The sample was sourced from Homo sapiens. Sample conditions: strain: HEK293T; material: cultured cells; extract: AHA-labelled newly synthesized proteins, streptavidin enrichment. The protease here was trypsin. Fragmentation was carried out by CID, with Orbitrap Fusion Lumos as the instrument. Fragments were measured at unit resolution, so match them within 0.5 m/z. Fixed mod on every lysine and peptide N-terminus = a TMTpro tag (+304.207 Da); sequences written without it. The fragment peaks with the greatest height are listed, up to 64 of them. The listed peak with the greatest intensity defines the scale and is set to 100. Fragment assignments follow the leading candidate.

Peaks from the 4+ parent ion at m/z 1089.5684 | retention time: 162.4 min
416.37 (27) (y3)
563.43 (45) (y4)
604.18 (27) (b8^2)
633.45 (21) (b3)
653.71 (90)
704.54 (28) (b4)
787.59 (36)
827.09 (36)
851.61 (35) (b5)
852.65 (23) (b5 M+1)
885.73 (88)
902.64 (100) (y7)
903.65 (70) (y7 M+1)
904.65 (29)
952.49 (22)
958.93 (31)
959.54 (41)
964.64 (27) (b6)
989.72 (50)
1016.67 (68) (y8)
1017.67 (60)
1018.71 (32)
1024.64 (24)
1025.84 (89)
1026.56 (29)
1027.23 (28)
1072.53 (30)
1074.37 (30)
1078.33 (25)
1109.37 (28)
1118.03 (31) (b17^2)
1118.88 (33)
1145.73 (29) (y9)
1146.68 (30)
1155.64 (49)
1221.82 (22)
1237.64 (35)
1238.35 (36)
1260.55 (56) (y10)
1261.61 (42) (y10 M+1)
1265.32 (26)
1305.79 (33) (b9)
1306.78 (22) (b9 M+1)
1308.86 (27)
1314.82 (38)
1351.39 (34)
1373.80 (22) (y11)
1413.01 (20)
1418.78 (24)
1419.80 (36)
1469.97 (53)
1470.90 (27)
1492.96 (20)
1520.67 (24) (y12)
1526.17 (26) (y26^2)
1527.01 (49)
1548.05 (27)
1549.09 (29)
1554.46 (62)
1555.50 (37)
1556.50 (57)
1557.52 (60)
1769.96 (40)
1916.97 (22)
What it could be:
1. TNIAFLQNVLNNQQFLAGTVDTQFIDENPELFQLR	0.90
Molecular formula: C190[13C]7H305N49[15N]2O60; Theoretical neutral mass: 4354.2558 Da; Precursor mass error: -2.6 ppm; Intensity explained: 31%; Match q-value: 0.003; Measured neutral mass: 4354.244 Da